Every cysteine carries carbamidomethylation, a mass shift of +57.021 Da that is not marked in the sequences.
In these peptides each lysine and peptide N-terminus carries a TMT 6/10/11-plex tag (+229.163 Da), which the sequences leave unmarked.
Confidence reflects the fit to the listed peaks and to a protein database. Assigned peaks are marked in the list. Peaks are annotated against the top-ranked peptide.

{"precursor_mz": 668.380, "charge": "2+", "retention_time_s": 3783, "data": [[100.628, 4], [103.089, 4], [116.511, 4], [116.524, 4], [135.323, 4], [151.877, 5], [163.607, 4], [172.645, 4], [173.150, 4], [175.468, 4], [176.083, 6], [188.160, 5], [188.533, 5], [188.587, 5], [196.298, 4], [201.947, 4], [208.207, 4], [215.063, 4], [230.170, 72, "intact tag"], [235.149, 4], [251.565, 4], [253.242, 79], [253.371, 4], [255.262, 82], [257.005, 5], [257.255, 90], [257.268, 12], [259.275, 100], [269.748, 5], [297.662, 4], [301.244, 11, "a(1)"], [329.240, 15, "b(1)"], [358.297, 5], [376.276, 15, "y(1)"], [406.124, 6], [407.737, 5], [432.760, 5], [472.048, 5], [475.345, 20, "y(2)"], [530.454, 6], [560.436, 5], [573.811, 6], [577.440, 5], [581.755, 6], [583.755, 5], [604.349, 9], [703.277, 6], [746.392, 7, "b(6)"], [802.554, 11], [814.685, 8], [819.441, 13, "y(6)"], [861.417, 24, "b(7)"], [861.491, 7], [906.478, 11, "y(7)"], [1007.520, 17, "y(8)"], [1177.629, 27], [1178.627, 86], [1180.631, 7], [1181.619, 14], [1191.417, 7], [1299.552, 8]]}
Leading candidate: VTSGGDDVK
How sure: fairly confident
Modifications: only the fixed ones
Formula: C51[13C]8H100N12[15N]2O20
Monoisotopic mass: 1334.7447 Da
Bonds covered: 6 of 8
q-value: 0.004
Taxon: Mytilus galloprovincialis

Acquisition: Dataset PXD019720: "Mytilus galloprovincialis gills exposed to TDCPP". The sample was prepared from Mytilus galloprovincialis. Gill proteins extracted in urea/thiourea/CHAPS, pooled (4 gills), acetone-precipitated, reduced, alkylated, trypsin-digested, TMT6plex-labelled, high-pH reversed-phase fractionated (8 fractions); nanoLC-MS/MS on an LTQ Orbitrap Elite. Experimental condition: run type: fraction series; material: gills; mixed conditions: control, solvent control (acetone) and TDCPP 10 µg/L at 7 and 28 days; extract: high pH reversed-phase peptide fraction; fraction: fraction 3. Digestion enzyme: trypsin. MS instrument: LTQ Orbitrap Elite.